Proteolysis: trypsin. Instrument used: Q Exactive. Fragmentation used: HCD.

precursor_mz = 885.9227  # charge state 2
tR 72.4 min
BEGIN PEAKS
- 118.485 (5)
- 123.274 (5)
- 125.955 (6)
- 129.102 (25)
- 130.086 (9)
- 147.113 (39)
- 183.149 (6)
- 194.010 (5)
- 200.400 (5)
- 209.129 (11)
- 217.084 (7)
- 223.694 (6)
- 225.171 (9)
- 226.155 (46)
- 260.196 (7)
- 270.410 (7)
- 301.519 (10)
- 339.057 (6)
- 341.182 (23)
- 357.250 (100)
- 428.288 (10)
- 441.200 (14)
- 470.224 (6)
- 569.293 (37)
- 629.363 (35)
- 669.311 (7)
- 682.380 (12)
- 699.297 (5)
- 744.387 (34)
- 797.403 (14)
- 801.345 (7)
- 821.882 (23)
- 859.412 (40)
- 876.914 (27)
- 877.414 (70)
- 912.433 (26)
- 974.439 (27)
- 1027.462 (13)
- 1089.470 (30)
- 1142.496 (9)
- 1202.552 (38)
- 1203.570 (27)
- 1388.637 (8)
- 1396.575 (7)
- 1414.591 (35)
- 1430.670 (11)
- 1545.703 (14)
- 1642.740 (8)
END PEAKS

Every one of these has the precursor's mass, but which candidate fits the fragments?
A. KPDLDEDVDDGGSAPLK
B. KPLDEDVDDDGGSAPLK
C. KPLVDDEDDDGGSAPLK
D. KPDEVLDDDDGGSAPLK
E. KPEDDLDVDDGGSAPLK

D; KPDEVLDDDDGGSAPLK. Matched b and y ions by option: 19 for A, 17 for B, 17 for C, 24 for D and 16 for E.

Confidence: 99%
What each peak is: {"129.10": "y1-H2O", "130.09": "y1-NH3", "147.11": "y1", "209.13": "b2-NH3", "226.16": "b2", "260.20": "y2", "341.18": "b3", "357.25": "y3", "428.29": "y4", "441.20": "internal PDEV", "470.22": "b4", "569.29": "b5", "629.36": "y7", "669.31": "internal PDEVLD", "682.38": "b6", "699.30": "b14-NH3++", "744.39": "y8", "797.40": "b7", "821.88": "y16++", "859.41": "y9", "876.91": "prec-H2O++", "877.41": "prec-NH3++", "912.43": "b8", "974.44": "y10", "1027.46": "b9", "1089.47": "y11", "1142.50": "b10", "1202.55": "y12", "1396.58": "b14-H2O", "1414.59": "b14", "1430.67": "y14", "1545.70": "y15", "1642.74": "y16"}